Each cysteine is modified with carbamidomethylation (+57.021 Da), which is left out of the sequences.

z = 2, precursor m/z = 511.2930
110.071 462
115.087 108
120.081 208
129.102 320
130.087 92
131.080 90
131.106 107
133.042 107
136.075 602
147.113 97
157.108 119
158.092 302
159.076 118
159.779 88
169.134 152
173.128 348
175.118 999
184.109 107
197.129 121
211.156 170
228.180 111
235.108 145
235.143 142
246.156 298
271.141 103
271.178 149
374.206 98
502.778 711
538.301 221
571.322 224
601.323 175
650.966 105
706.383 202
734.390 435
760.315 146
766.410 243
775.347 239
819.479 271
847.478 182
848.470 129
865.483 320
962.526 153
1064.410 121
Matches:
  RVVESYLR (prob. 0.99)
Mass error: -0.2 ppm | Bonds covered: 6 of 7 | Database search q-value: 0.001
Fragment ions: 175.118 is y1 | 502.778 is precursor-17^2 | 136.075 is immonium Y | 734.390 is b6 | 865.483 is y7 | 158.092 is y1-17 | 819.479 is a7 | 766.410 is y6 | 571.322 is b5 | 538.301 is y4 | 847.478 is b7 | 271.178 is y2-17 | 848.470 is y7-17 | 157.108 is y1-18 | 228.180 is a2

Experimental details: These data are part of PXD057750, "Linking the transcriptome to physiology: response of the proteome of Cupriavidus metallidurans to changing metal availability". Source species: Cupriavidus metallidurans CH34. Sample conditions: medium: Tris-buffered mineral salt medium with sodium gluconate. Proteolysis: trypsin. MS/MS on Orbitrap Exploris 480, fragmentation by HCD.